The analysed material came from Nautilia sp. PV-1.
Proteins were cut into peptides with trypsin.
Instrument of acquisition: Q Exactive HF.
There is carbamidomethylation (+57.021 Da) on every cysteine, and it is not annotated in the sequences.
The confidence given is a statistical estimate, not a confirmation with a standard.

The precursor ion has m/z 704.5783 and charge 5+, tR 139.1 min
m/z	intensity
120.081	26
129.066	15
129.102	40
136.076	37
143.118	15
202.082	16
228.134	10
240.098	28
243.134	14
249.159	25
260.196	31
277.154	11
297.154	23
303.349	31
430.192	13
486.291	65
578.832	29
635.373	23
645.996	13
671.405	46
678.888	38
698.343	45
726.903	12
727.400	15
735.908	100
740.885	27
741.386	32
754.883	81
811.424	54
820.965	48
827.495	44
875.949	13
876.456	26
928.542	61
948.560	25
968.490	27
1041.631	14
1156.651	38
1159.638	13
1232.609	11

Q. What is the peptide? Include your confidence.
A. YLKDDKELNEFLIEQGINSIDITGVGKPELK (99%)

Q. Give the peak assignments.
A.
735.908: y14++
754.883: b12++
486.291: y4
928.542: y9
811.424: b13++
820.965: y16++
671.405: y6
698.343: b11++
827.495: y8
129.102: y1-H2O
678.888: y13++
1156.651: y11
136.076: imm. Y
260.196: y2
578.832: y11++
968.490: b16++
120.081: imm. F
876.456: b14++ 13C
249.159: a2
635.373: y12++
202.082: int. NS
727.400: y14-NH3++
1041.631: y10
243.134: int. EL
645.996: b16+++
875.949: b14++
430.192: int. NSID
726.903: y14-H2O++
277.154: b2
228.134: int. LN